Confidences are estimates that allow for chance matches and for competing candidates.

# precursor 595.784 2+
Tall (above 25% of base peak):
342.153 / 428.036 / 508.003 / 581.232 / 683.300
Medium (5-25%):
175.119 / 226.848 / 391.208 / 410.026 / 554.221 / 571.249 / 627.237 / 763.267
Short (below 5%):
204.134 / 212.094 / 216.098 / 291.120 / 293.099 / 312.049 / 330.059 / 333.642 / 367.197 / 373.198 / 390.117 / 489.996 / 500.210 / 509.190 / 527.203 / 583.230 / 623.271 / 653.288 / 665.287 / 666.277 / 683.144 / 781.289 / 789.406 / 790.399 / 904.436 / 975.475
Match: NTADGAAVNAMR (0.90)
Mods: none
Formula: C46H79N17O18S
Calculated mass: 1189.5510 Da
Backbone bonds with an ion: 4 of 11
Organism: Escherichia coli
Labelled peaks: y1 = 175.12, b2 = 216.10, b8-NH3 = 683.30, y8 = 789.41, y9 = 904.44, y10 = 975.48

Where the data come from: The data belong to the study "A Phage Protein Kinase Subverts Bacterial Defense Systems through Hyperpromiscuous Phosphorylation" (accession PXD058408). Species: Escherichia coli. The study asks how the T7 phage kinase (T7K, gene 0.7) counteracts bacterial defences, using phosphoproteomics of E. coli infected with wild-type T7 and kinase mutants, other phages, or carrying defence systems. The design includes uninfected controls, kinase knockout and catalytic-dead T7 mutants, time courses, and three biological replicates per infection state. Conditions of this sample: material: cells. Peptides were produced with trypsin as the protease. Fragmentation: HCD.